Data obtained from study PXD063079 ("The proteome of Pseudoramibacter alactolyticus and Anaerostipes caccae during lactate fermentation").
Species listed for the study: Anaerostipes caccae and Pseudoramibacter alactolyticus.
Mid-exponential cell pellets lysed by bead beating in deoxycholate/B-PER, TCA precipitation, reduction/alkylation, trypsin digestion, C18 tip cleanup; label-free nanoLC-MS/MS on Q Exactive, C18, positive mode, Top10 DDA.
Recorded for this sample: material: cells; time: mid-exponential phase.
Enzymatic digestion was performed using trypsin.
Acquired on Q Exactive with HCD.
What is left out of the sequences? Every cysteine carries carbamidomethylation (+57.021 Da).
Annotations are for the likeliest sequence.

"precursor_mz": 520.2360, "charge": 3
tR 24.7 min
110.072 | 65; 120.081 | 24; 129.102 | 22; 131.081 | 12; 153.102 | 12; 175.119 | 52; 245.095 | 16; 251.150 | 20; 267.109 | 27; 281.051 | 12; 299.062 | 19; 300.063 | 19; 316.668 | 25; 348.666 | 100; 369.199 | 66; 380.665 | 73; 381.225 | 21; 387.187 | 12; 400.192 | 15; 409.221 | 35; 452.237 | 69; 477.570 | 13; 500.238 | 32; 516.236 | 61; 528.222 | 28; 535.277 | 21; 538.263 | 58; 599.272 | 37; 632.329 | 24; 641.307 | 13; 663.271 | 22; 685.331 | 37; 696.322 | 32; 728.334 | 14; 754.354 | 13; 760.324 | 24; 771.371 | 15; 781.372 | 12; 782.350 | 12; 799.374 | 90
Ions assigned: 110.072 imm H, 120.081 imm F, 131.081 a2, 175.119 y1, 245.095 internal PM(ox), 251.150 internal LH, 267.109 internal HE, 348.666 y6-CH4SO^2+, 369.199 y3, 380.665 y6^2+, 381.225 a4, 400.192 b7^2+, 409.221 b4, 452.237 y4-CH4SO, 516.236 y4, 528.222 internal HEFN, 538.263 b5, 599.272 y5-CH4SO, 663.271 y5, 685.331 b6, 696.322 y6-CH4SO, 760.324 y6, 782.350 b7-NH3, 799.374 b7
Candidate: ASLHEFNPM(ox)M(ox)GHR (almost certain)
Calculated mass: 1557.6817 Da | Error: +2.9 ppm | Bond coverage: 8 of 12 | Neutral mass: 1557.686 Da